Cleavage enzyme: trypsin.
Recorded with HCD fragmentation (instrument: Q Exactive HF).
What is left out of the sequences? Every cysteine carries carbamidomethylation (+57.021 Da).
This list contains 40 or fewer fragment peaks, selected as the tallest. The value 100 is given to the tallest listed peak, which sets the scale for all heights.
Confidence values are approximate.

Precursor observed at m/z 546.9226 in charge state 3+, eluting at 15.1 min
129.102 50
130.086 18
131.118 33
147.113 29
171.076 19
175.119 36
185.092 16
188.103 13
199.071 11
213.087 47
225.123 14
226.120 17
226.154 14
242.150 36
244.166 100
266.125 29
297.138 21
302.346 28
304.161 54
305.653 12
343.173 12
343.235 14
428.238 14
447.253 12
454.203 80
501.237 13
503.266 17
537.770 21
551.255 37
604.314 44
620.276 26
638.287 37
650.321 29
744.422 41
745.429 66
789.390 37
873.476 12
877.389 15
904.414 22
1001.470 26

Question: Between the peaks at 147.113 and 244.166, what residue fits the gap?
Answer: A gap of 97.053 fits proline (P), residue mass 97.053.

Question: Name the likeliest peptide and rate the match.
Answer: STHQPSPDGQTCVPK (99%)

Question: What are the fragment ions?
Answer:
| m/z | ion |
|---|---|
| 147.113 | y1 |
| 244.166 | y2 |
| 343.235 | y3 |
| 503.266 | y4 |
| 604.314 | y5 |
| 789.390 | y7 |
| 904.414 | y8 |
| 1001.470 | y9 |
| 501.237 | y9^2 |
| 454.203 | b4 |
| 551.255 | b5 |
| 638.287 | b6 |
| 129.102 | y1-H2O |
| 130.086 | y1-NH3 |
| 226.154 | y2-H2O |
| 171.076 | b2-H2O |
| 620.276 | b6-H2O |
| 185.092 | PS internal |
| 213.087 | PD internal |
| 226.120 | QP internal |
| 266.125 | HQ internal |